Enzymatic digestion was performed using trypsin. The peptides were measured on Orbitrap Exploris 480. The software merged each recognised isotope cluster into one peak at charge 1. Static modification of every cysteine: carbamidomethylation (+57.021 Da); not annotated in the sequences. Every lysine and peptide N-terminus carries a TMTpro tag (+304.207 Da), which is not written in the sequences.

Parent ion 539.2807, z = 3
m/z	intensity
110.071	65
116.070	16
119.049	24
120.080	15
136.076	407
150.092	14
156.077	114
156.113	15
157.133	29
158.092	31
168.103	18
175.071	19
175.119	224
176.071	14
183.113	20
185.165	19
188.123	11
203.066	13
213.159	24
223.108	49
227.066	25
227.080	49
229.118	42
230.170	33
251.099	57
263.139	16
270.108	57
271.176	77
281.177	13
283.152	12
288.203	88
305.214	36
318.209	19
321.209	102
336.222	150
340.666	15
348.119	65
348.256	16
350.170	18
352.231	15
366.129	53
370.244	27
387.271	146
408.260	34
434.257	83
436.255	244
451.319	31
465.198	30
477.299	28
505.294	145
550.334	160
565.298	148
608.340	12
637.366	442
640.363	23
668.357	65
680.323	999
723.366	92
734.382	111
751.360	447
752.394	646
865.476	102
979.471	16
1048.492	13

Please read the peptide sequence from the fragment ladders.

Neutral precursor mass: 1614.820 Da, from m/z 539.2807 at charge 3+.

Beginning at water plus a proton (19.018), read the y ions from the C-terminus:
y1 175.119: +156.101 = R
y2 288.203: +113.084 = L/I
y3 387.271: +99.068 = V
y4 550.334: +163.063 = Y
y5 637.366: +87.032 = S
y6 752.394: +115.028 = D
y7 865.476: +113.082 = L/I
Between the last y ion and the whole peptide (MH+): 750.35 = unidentified residues

b series, reading in from the N-terminus, initial value a proton (1.007):
b1 436.255: +435.248 = M with the terminal +304.21
b2 565.298: +129.043 = E
b3 680.323: +115.025 = D
b4 751.360: +71.037 = A
b6 979.471: +228.111 = tentatively D + L/I, or E + V, or M + P, order unknown

The match is the peptide MEDALDSYVIR. Its calculated mass is 1614.825 Da. The steps do not tell L from I, so the letters chosen there are not shown by the ladders.

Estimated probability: 99%
Fragment ions:
136.076 immonium Y
158.092 y1-NH3
175.071 internal-DS-CO
175.119 y1
185.165 internal-VI-CO
203.066 internal-DS
213.159 internal-VI
229.118 internal-LD
263.139 internal-YV
271.176 y2-NH3
288.203 y2
305.214 tag ion
348.119 internal-DSY-H2O
350.170 internal-SYV
366.129 internal-DSY
370.244 y3-NH3
387.271 y3
408.260 a1
436.255 b1
465.198 internal-DSYV
550.334 y4
565.298 b2
637.366 y5
680.323 b3
723.366 a4
734.382 y6-H2O
751.360 b4
752.394 y6
865.476 y7
979.471 b6
1048.492 b7-H2O